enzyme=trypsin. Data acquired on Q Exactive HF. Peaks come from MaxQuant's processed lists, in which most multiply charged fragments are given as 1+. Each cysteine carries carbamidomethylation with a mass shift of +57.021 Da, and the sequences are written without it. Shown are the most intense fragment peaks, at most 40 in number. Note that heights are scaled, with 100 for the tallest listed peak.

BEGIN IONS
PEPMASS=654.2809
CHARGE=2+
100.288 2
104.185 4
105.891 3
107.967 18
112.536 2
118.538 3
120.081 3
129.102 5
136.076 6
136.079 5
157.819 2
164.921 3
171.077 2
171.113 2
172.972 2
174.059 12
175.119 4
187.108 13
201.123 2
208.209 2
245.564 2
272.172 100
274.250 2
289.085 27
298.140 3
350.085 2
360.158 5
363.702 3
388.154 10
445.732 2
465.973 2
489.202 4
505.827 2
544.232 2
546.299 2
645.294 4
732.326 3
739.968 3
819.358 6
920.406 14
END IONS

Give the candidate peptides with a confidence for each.
(ac)-MDVTSSSGGGDPR
Probability correct: 0.99

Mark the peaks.
* 175.12 = y1
* 272.17 = y2
* 645.29 = y7
* 732.33 = y8
* 819.36 = y9
* 920.41 = y10
* 174.06 = b1
* 289.09 = b2
* 388.15 = b3
* 489.20 = b4
* 360.16 = a3
* 201.12 = int VT